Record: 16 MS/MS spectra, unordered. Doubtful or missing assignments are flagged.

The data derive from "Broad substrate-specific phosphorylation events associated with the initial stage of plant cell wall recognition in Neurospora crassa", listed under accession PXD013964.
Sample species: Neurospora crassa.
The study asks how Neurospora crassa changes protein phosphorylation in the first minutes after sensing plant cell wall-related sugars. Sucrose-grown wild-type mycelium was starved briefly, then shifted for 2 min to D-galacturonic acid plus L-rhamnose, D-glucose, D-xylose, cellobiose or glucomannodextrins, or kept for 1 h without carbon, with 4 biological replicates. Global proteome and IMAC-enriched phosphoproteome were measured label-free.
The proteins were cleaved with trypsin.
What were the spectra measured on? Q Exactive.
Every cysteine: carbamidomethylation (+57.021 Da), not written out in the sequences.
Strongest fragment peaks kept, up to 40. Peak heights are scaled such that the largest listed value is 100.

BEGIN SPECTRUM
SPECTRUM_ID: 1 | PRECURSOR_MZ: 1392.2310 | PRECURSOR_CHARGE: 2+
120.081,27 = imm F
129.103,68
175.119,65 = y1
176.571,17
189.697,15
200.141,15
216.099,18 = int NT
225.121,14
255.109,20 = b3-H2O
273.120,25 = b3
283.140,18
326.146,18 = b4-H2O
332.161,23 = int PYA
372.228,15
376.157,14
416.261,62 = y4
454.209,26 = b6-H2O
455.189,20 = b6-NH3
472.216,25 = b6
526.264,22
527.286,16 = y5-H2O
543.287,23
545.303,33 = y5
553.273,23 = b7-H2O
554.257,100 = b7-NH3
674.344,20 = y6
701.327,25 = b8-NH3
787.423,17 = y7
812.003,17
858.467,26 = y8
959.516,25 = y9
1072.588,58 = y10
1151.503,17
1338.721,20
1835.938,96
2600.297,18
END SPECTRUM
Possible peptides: {"GNTAAGVFTQPYALGYVLTALEEGIAR isolated at M+1": "90%"}
Calculated mass: 2781.4337 Da | Bond coverage: 10 of 26 | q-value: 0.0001 | Protein's organism: Neurospora crassa | Observed mass: 2782.447 Da (M+1 peak)

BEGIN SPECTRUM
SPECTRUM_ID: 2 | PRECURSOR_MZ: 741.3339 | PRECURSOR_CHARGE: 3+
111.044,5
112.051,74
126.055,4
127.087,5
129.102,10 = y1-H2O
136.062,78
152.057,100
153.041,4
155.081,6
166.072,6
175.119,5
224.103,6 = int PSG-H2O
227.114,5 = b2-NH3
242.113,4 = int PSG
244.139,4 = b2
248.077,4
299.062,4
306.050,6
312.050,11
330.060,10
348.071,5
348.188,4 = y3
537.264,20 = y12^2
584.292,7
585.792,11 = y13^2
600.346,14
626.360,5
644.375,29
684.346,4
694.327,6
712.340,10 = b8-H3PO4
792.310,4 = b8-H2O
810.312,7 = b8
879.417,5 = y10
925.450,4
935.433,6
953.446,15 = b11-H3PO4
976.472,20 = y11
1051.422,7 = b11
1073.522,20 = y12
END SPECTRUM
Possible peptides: {"SRPGS(ph)SSAPSGPPPSSGASAASNK isolated at M+1": "90%"}
Calculated mass: 2219.9808 Da | Bond coverage: 7 of 23 | Observed mass: 2220.980 Da (M+1 peak)

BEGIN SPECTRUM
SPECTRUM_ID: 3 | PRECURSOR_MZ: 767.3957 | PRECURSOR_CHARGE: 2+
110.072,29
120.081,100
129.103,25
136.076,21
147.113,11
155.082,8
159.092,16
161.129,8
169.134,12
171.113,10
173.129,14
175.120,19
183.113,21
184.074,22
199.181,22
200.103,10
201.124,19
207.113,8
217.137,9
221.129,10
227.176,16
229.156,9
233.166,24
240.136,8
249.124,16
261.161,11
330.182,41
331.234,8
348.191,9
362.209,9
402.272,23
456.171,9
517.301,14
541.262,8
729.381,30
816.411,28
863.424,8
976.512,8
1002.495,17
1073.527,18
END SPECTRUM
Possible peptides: no confident match
Observed mass: 1532.777 Da

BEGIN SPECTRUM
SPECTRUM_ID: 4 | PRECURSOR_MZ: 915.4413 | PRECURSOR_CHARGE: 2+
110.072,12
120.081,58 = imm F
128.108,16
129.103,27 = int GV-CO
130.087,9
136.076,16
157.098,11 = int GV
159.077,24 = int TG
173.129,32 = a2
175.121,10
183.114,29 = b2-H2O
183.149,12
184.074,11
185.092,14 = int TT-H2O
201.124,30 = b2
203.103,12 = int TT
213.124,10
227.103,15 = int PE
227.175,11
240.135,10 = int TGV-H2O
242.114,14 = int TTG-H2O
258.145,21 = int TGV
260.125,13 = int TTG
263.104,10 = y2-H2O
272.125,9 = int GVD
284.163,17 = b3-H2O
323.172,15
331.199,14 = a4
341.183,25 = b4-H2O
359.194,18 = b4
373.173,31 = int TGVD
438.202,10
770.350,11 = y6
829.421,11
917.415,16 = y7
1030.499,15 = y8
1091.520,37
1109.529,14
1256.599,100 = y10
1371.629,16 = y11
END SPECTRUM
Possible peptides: {"VTTGVDPEIFRGEFDF isolated at M+1": "90%"}
Calculated mass: 1827.8679 Da | Bond coverage: 7 of 15 | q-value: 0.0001 | Protein's organism: Neurospora crassa | Observed mass: 1828.868 Da (M+1 peak)

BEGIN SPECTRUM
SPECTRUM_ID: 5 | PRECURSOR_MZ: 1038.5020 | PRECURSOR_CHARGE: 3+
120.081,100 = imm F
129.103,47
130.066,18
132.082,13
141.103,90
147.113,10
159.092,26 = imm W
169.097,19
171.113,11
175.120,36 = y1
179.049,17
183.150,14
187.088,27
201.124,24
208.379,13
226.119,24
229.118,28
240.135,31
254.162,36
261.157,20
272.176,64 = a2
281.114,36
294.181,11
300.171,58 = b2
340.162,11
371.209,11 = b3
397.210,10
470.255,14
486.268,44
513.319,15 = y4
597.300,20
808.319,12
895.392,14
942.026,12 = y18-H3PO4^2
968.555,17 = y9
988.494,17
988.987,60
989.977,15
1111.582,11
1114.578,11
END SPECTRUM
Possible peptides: {"LWANSDTSQESSAFRPSS(ph)LPLGTSPLQR isolated at M+1": "20%", "LWANSDTSQESSAFRPS(ph)SLPLGTSPLQR isolated at M+1": "15%", "LWANSDTSQESS(ph)AFRPSSLPLGTSPLQR isolated at M+1": "10%", "LWANSDTSQES(ph)SAFRPSSLPLGTSPLQR isolated at M+1": "10%"}
Observed mass: 3112.484 Da (M+1 peak)

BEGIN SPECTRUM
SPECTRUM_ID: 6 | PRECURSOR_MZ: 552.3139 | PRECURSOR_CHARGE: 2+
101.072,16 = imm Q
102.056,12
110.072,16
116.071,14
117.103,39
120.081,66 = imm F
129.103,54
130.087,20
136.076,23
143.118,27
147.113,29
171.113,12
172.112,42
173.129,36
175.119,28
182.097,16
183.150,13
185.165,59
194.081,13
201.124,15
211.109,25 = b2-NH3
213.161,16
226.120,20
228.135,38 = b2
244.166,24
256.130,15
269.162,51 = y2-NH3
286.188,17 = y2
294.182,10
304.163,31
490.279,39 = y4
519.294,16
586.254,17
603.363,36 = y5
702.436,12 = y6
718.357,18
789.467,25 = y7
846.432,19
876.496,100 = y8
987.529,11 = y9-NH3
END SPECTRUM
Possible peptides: {"VQSSVLGFPR(me)": "65%"}
Observed mass: 1102.613 Da

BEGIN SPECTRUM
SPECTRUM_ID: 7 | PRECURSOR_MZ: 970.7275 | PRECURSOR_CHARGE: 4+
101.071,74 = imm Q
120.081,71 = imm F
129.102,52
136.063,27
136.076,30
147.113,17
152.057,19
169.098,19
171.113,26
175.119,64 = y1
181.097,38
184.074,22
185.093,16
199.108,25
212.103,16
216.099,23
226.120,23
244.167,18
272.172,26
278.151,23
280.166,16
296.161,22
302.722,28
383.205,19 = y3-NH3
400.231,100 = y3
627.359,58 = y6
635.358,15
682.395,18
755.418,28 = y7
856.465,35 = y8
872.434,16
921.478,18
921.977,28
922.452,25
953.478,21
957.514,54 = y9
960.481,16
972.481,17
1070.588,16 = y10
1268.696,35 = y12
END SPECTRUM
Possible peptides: {"TSQPPT(ph)PAAVSFGFQNNPTVSSVNTPTLTTQGGLPQR isolated at M+2": "20%", "TS(ph)QPPTPAAVSFGFQNNPTVSSVNTPTLTTQGGLPQR isolated at M+2": "15%", "TSQPPTPAAVS(ph)FGFQNNPTVSSVNTPTLTTQGGLPQR isolated at M+2": "5%", "T(ph)SQPPTPAAVSFGFQNNPTVSSVNTPTLTTQGGLPQR isolated at M+2": "5%"}
Observed mass: 3878.881 Da (M+2 peak)

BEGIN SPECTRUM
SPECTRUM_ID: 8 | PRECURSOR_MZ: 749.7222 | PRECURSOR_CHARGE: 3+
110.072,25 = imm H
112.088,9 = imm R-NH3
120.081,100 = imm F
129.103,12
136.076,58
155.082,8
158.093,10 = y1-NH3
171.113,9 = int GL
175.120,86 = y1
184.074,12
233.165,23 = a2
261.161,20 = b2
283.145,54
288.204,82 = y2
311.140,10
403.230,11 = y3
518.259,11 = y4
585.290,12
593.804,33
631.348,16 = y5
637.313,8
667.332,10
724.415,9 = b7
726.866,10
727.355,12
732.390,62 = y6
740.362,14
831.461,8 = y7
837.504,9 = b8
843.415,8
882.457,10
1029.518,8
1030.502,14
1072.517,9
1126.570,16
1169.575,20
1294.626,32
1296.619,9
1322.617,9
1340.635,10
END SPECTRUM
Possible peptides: {"FLVLHGGLFSDDNVTLDDIR isolated at M+1": "98%"}
Calculated mass: 2245.1379 Da | Bond coverage: 10 of 19 | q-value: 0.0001 | Protein's organism: Neurospora crassa | Observed mass: 2246.145 Da (M+1 peak)

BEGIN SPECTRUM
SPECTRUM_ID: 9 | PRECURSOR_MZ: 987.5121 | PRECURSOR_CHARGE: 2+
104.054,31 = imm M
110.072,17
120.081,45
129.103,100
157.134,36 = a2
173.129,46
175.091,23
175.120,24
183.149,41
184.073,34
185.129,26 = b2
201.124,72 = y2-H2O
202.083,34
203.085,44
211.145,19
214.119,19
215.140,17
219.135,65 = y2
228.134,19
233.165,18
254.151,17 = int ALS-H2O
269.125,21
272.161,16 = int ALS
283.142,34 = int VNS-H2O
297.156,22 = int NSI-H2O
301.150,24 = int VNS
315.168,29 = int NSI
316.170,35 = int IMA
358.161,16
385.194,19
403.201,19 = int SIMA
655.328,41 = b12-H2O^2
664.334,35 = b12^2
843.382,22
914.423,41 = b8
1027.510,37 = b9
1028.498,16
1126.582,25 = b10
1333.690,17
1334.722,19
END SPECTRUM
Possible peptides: {"ALKE(me)NDNDIVNSIMALSI": "20%", "ALKEND(me)NDIVNSIMALSI": "10%", "ALKENDND(me)IVNSIMALSI": "10%"}
Observed mass: 1973.010 Da

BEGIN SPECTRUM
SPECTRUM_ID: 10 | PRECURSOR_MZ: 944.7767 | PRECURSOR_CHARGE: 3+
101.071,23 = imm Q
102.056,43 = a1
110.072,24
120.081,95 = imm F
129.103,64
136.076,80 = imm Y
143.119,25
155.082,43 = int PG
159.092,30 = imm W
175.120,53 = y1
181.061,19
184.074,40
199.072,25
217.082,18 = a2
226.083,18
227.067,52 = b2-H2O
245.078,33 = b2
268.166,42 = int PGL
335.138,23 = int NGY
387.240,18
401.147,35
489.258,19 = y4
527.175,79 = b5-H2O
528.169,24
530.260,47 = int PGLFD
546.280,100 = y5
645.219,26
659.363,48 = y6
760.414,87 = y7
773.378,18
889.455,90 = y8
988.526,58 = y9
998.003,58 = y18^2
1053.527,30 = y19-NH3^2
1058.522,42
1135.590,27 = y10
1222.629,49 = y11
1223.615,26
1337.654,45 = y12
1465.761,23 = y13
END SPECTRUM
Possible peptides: {"EDENGYQPGLFDKDSFVETLGGWAR isolated at M+2": "95%"}
Calculated mass: 2829.2882 Da | Bond coverage: 13 of 24 | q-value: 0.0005 | Protein's organism: Neurospora crassa | Observed mass: 2831.308 Da (M+2 peak)

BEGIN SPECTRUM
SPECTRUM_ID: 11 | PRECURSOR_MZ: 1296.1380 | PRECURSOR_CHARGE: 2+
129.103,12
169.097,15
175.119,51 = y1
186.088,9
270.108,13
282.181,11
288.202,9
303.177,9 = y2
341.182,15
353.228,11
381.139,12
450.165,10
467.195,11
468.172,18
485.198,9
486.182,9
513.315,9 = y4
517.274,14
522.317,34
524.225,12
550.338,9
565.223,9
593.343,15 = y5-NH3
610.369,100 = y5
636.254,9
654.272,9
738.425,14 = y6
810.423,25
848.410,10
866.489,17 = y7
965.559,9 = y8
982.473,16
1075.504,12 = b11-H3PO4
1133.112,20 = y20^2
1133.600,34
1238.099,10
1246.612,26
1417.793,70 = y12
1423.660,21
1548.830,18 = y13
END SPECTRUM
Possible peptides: {"TGS(ph)PNLGPTHMPQNLVQQPPIQR isolated at M+1": "40%", "T(ph)GSPNLGPTHMPQNLVQQPPIQR isolated at M+1": "25%", "TGSPNLGPT(ph)HMPQNLVQQPPIQR isolated at M+1": "20%"}
Protein's organism: Neurospora crassa | Observed mass: 2590.261 Da (M+1 peak)

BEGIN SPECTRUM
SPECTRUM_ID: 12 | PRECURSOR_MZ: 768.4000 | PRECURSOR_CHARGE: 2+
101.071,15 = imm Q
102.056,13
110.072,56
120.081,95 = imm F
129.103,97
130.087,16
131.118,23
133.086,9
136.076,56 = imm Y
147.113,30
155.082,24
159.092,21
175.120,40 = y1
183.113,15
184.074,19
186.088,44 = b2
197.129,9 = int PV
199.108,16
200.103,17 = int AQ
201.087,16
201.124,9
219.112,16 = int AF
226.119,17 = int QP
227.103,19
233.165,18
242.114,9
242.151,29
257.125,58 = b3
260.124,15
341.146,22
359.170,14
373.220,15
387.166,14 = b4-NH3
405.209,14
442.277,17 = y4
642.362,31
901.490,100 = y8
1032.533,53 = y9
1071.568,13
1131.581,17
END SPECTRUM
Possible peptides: {"ANAFVMPYAQPVAR isolated at M+1": "99%"}
Calculated mass: 1533.7762 Da | Bond coverage: 6 of 13 | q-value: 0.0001 | Protein's organism: Neurospora crassa | Observed mass: 1534.785 Da (M+1 peak)

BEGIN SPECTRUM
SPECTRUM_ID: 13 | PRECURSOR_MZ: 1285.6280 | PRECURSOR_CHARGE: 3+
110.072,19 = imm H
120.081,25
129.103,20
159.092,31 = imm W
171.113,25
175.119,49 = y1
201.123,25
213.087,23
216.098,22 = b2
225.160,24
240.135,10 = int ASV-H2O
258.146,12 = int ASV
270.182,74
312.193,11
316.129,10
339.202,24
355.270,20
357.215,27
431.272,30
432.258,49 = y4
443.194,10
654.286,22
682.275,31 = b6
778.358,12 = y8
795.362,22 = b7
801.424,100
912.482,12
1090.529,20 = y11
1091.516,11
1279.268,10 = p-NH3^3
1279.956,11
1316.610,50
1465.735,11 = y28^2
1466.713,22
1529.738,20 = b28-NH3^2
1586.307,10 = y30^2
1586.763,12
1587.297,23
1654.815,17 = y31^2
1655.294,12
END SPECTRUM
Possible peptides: {"SQAEEHLQNNWTSSRPGLLLMGLAEQIAGSSDASVR isolated at M+2": "85%"}
Calculated mass: 3851.8861 Da | Bond coverage: 9 of 35 | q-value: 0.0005 | Protein's organism: Neurospora crassa | Observed mass: 3853.862 Da (M+2 peak)

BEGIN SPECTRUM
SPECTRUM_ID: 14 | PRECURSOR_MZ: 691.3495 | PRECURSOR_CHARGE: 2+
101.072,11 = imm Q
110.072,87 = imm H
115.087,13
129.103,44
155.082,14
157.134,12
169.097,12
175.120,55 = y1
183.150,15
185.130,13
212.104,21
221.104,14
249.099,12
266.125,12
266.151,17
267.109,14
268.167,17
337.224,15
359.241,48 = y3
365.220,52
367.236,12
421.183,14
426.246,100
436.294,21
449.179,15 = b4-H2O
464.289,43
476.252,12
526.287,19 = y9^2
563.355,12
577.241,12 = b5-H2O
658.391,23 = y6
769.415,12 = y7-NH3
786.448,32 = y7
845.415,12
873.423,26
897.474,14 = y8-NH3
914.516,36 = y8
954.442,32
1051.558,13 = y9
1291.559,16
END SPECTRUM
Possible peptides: {"EAEHQQALDALR isolated at M+1": "99%"}
Calculated mass: 1379.6793 Da | Bond coverage: 6 of 11 | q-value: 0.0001 | Protein's organism: Neurospora crassa | Observed mass: 1380.684 Da (M+1 peak)

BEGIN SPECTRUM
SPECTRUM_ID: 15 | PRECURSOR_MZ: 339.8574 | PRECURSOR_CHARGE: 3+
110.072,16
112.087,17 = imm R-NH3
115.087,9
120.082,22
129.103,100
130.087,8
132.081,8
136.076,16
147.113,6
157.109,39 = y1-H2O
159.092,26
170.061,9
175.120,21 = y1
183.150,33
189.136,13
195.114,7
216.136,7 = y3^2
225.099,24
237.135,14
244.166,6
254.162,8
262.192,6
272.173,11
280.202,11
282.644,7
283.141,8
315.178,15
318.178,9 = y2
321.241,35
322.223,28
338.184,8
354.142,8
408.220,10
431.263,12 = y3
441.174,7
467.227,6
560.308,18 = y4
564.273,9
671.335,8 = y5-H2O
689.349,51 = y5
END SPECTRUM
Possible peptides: {"LSKEEIE(me)R": "85%"}
Calculated mass: 1016.5502 Da | Bond coverage: 5 of 7 | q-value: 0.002 | Protein's organism: Neurospora crassa | Observed mass: 1016.550 Da

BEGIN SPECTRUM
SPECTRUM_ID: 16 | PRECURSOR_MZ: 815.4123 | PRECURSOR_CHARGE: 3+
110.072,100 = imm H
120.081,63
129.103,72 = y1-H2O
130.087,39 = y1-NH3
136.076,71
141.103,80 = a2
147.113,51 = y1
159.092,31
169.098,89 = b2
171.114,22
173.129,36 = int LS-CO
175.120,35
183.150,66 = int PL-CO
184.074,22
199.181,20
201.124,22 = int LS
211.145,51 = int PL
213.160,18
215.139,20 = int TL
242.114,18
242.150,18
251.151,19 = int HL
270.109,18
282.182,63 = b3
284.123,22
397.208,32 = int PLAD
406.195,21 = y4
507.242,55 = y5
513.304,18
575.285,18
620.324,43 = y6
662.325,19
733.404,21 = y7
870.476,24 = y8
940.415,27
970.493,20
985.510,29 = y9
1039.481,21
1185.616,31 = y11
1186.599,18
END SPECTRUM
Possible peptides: {"APLADTASNGGSTLSLDHLITGSDK isolated at M+3": "70%", "APLADTASN(deam)GGSTLSLDHLITGSDK isolated at M+2": "15%"}
Protein's organism: Neurospora crassa | Observed mass: 2443.215 Da (M+3 peak)